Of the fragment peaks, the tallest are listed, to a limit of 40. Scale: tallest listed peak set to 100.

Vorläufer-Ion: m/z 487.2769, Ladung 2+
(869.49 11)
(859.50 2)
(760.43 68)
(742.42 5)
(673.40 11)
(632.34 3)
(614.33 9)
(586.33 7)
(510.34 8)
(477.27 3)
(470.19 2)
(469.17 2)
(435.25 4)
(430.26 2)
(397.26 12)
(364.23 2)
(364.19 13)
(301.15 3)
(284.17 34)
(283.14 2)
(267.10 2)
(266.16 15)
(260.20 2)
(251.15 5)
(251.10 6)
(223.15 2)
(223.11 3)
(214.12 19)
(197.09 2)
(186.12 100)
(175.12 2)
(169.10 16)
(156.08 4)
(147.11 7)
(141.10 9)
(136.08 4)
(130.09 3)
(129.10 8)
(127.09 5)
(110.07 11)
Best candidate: NVSYIIHK
Estimated confidence: 0.99
PTMs: none | Calculated monoisotopic mass: 972.5393 Da | Mass error: -0.0 ppm | Share of listed intensity explained: 82% | Bond coverage: 7 of 7 | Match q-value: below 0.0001 | Protein's organism: Flavobacterium johnsoniae
Marked peaks: a2 (186.12) | y6 (760.43) | y2 (284.17) | b2 (214.12) | y2-H2O (266.16) | internal SYI (364.19) | y3 (397.26) | y5 (673.40) | H immonium (110.07) | y4 (510.34) | y1-H2O (129.10) | y1 (147.11) | internal SY (251.10) | y6-H2O (742.42) | internal IH (251.15) | Y immonium (136.08) | internal SYII (477.27) | internal SY-CO (223.11) | b3 (301.15) | y1-NH3 (130.09) | b2-NH3 (197.09) | internal IIH (364.23) | b3-H2O (283.14) | internal IH-CO (223.15) | y7 (859.50) | y7 2+ (430.26)

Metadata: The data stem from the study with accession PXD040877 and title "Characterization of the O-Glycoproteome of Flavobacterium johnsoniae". In terms of species, the sample is from Flavobacterium johnsoniae UW101. Recorded for this sample: strain: UW101; extract: SDS-PAGE gel bands, trypsin digest. Cleavage enzyme: trypsin. Data acquired on Orbitrap Fusion Lumos.